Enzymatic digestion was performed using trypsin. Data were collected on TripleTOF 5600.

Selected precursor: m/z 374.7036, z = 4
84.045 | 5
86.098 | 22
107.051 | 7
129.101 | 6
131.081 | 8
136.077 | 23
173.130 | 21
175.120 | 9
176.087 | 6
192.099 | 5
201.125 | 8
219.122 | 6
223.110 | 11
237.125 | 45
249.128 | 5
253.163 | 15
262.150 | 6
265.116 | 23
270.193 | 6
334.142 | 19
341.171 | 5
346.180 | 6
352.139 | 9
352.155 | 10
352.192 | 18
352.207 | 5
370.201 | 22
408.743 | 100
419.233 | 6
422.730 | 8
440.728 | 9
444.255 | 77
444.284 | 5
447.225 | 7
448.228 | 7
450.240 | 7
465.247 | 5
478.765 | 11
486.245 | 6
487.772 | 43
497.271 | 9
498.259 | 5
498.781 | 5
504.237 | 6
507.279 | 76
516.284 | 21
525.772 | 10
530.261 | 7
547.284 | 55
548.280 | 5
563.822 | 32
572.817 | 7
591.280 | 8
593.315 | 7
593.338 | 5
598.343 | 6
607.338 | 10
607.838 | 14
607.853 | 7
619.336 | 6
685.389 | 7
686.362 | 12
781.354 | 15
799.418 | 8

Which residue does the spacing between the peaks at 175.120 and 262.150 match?
The observed gap, 87.030, agrees with the residue mass of serine (S), 87.032.

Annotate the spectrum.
{"y1 +R": 175.120, "y2 +S": 262.150, "y5 +PST": 547.284, "y6^2+ +R": 352.192, "y7^2+ +L": 408.743, "y8^2+ +A": 444.255, "y9^2+ +S": 487.772, "y10^2+ +G": 516.284, "y11^2+ +L": 572.817, "b2 +TY": 265.116, "b3 +S": 352.155, "y5-17": 530.261, "y6-17": 686.362, "y9-18^2+": 478.765, "y10-18^2+": 507.279, "y11-18^2+": 563.822, "y12-18^2+": 607.338, "y12-17^2+": 607.838, "b3-18": 334.142, "b4-18": 447.225, "b5-18": 504.237, "b6-18": 591.280, "a2": 237.125, "precursor-18^4+": 370.201, "SL-28 internal": 173.130, "SL internal": 201.125, "LR internal": 270.193, "immonium L/I": 86.098, "immonium Y": 136.077}

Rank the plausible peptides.
TYSLGSALRPSTSR
Estimated probability: 0.99

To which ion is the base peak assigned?
The annotation at m/z 408.743 is y7^2+, which stands for the last 7 residues (LRPSTSR), charge 2+.

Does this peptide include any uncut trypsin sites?
Zero missed sites.

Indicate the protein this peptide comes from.
Vimentin (VIM, P08670), residues 37 to 50.